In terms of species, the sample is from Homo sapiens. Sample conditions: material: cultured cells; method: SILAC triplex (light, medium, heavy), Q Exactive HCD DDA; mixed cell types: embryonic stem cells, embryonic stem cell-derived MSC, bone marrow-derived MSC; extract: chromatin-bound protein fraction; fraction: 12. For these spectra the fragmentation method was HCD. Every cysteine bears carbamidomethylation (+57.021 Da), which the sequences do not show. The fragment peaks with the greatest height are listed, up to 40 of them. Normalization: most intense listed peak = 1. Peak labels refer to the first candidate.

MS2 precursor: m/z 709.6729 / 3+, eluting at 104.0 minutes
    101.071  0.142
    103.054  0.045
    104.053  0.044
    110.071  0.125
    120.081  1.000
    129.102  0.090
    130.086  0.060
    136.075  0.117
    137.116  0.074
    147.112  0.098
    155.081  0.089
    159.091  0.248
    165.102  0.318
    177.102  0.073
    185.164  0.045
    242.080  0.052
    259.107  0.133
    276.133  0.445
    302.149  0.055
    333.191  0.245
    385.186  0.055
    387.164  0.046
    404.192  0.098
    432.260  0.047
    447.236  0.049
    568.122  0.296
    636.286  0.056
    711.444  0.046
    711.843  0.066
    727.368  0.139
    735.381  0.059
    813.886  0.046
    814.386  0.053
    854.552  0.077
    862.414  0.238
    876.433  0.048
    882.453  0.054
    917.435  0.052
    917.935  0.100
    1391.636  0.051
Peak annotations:
- imm. Q, 101.071
- imm. M, 104.053
- imm. H, 110.071
- imm. F, 120.081
- y1-H2O+, 129.102
- y1-NH3+, 130.086
- y1+, 147.112
- internal PG, 155.081
- imm. W, 159.091
- b2-NH3+, 259.107
- b2+, 276.133
- internal PGF, 302.149
- y2+, 333.191
- b3-NH3+, 387.164
- b3+, 404.192
- y3+, 432.260
- y13++, 711.843
- y6+, 735.381
- y15++, 813.886
- y15++ M+1, 814.386
- y16++, 862.414
- y7+, 882.453
- y17-H2O++, 917.435
- y17-NH3++, 917.935
First choice: FQQPGFTSGTGHFTAMVWK, probability 99%
Mods: none
Calculated monoisotopic mass: 2126.0044 Da
Explained intensity: 70%
Bonds covered: 9 of 18
Taxon: Homo sapiens
Order not fixed by the main ion series: F1-Q2, G5-F6, T7-H12, T14-M16